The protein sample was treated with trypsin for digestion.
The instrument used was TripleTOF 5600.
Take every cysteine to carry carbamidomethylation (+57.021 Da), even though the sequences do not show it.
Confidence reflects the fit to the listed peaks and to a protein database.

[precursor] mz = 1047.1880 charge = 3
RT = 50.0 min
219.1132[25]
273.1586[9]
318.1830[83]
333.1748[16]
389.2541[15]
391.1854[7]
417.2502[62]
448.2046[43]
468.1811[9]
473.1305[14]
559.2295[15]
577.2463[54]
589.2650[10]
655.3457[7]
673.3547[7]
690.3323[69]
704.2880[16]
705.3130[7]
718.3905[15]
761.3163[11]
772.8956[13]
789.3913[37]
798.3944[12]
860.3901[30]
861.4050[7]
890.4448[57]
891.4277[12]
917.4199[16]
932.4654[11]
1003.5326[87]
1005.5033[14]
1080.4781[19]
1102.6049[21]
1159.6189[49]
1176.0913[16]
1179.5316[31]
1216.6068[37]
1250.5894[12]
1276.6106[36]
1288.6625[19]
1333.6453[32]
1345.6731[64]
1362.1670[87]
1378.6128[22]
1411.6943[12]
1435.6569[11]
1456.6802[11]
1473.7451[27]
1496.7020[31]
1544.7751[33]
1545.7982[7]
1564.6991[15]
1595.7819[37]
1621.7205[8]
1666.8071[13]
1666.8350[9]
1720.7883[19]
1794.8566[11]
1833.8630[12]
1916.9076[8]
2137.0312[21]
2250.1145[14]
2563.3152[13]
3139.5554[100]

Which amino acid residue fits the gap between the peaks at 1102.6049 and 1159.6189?
The interval measures 57.0140 and matches glycine (G), residue mass 57.0215.

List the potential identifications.
AFVVPGFTDADGVGYVAQGEGVLTVIEN(deam)GEK
Est. probability: 99%

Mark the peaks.
3139.5554 p | 1003.5326 y9 | 1362.1670 y27++ | 318.1830 b3 | 690.3323 y6 | 1345.6731 y13 | 417.2502 b4 | 890.4448 y8 | 577.2463 y5 | 1159.6189 y11 | 448.2046 y4 | 789.3913 y7 | 1595.7819 b16 | 1276.6106 b13 | 1544.7751 y15 | 1333.6453 b14 | 1496.7020 b15 | 1473.7451 y14 | 219.1132 b2 | 1102.6049 y10 | 2137.0312 b22 | 1288.6625 y12 | 333.1748 y3 | 559.2295 y5-H2O | 389.2541 a4 | 718.3905 b7 | 1005.5033 b10 | 2250.1145 b23 | 2563.3152 b26 | 772.8956 y15++ | 1666.8071 b17 | 1833.8630 b19-H2O | 1411.6943 y28++ | 932.4654 y18++ | 1794.8566 b18 | 589.2650 internal-PGFTDA | 673.3547 y13++

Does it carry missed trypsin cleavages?
Count: 0.

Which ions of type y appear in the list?
y3, y4, y5, y6, y7, y8, y9, y10, y11, y12, y13, y14, y15, y18, y27 and y28.